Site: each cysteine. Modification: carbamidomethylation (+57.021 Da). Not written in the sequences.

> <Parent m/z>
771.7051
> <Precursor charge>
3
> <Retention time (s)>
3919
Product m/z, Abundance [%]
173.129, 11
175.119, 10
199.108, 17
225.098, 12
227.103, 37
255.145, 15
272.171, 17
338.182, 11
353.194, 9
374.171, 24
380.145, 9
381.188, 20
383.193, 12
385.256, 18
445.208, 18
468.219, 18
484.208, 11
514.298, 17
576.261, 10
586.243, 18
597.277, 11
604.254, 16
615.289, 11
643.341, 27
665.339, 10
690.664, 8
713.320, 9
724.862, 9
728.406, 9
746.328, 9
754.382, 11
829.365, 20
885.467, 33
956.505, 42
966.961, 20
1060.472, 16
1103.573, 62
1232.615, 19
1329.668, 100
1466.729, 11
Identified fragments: y1 175.119 | int PE-CO 199.108 | int HS 225.098 | int PE 227.103 | y2-NH3 255.145 | y2 272.171 | int IHS 338.182 | a3 353.194 | int PEF 374.171 | b3 381.188 | y3 385.256 | int PEFA 445.208 | b4 468.219 | y4 514.298 | b5-H2O 597.277 | b5 615.289 | y5 643.341 | y11++ 665.339 | y17+++ 690.664 | y12-H2O++ 724.862 | b6 746.328 | b7-H2O 829.365 | y7 885.467 | y8 956.505 | y16++ 966.961 | y9 1103.573 | y10 1232.615 | y11 1329.668 | y12 1466.729
Candidate: (+43.01)-SIHSFMTHPEFAIEEELPR
Match confidence: 0.99
Modified residues: carbamylation on the N-terminus; Theoretical neutral mass: 2312.0896 Da; Precursor error: +1.7 ppm; Matched intensity: 83%; Bonds covered: 16 of 18; From protein: Plasma membrane calcium-transporting ATPase 4 (ATP2B4, P23634); Taxon: Homo sapiens; Neutral mass: 2312.093 Da

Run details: Sample: Homo sapiens. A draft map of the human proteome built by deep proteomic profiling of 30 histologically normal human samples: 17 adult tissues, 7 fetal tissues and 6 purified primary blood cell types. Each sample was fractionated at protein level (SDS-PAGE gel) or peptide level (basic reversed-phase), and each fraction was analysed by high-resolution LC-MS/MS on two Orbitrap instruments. Conditions of this sample: clinical group: histologically normal; time: adult; material: CD4+ T cells; extract: basic reversed-phase peptide fractionation; method: basic reversed-phase fractionation, LTQ Orbitrap Elite; fraction: 11. Peptides were generated by digestion with trypsin. Peptide fragmentation: HCD.